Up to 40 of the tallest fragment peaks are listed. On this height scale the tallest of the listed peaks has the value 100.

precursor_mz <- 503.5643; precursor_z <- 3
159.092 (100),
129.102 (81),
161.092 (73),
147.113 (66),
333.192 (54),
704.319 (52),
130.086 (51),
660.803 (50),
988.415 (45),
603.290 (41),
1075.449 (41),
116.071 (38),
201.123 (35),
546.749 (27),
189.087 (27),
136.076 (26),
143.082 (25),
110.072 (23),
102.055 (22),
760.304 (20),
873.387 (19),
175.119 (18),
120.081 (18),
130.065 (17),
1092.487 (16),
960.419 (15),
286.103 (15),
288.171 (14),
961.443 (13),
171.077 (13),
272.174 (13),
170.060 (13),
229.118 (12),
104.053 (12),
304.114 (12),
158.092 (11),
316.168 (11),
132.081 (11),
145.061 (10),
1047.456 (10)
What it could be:
- TSDLMDRNNEWK (firm)
Modifications: none | Calculated monoisotopic mass: 1507.6725 Da | Precursor mass error: -1.0 ppm | Explained intensity: 68% | Protein: Transcription elongation factor SPT6 (SUPT6H, Q7KZ85) | Protein positions: 1283-1294 | Observed mass: 1507.671 Da
Marked peaks:
159.092 (100) immonium W,
129.102 (81) y1-H2O+,
161.092 (73) a2+,
147.113 (66) y1+,
333.192 (54) y2+,
704.319 (52) y11++,
130.086 (51) y1-NH3+,
660.803 (50) y10++,
988.415 (45) unassigned,
603.290 (41) y9++,
1075.449 (41) unassigned,
116.071 (38) unassigned,
201.123 (35) DL-CO internal,
546.749 (27) y8++,
189.087 (27) b2+,
136.076 (26) unassigned,
143.082 (25) unassigned,
110.072 (23) unassigned,
102.055 (22) immonium E,
760.304 (20) unassigned,
873.387 (19) unassigned,
175.119 (18) unassigned,
120.081 (18) unassigned,
130.065 (17) unassigned,
1092.487 (16) y8+,
960.419 (15) unassigned,
286.103 (15) b3-H2O+,
288.171 (14) unassigned,
961.443 (13) y7+,
171.077 (13) b2-H2O+,
272.174 (13) unassigned,
170.060 (13) unassigned,
229.118 (12) DL internal,
104.053 (12) immonium M,
304.114 (12) b3+,
158.092 (11) unassigned,
316.168 (11) y2-NH3+,
132.081 (11) unassigned,
145.061 (10) unassigned,
1047.456 (10) b9+

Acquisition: The sample was obtained from Homo sapiens. Conditions of this sample: material: bladder tissue; method: LC-MS/MS, Q Exactive HF. The proteins were cleaved with trypsin. The data were collected using HCD fragmentation.